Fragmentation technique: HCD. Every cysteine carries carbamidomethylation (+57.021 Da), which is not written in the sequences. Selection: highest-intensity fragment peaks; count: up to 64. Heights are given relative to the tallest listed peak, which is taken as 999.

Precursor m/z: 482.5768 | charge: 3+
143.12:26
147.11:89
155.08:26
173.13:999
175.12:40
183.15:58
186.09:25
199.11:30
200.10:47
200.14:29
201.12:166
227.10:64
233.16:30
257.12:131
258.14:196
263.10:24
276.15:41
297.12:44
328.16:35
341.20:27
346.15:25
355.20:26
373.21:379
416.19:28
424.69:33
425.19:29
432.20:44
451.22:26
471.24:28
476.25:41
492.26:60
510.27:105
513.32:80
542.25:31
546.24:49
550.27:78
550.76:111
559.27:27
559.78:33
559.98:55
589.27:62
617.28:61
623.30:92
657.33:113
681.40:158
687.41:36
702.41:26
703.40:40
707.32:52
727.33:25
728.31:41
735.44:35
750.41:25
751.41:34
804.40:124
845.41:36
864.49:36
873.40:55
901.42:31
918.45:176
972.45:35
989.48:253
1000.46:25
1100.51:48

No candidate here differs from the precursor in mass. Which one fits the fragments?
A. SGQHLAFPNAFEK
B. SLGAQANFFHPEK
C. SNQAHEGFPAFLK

Option: B; peptide: SLGAQANFFHPEK. Matches (b and y ions) = 2 for A, 12 for B and 1 for C.

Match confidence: almost certain, 99%
What each peak is:
173.13  a2
373.21  y3
989.48  y8
258.14  b3
918.45  y7
201.12  b2
257.12  int. GAQ
804.40  y6
657.33  y5
550.76  y9-NH3^2
510.27  y4
623.30  y11^2
147.11  y1
550.27  y9-H2O^2
227.10  int. PE
492.26  y4-H2O
1100.51  y9-NH3
200.10  int. AQ
432.20  int. FFH
276.15  y2
972.45  y8-NH3
328.16  int. GAQA
559.78  y9^2 M+1
901.42  y7-NH3
199.11  int. PE-CO
559.27  y9^2
355.20  y3-H2O
186.09  int. AN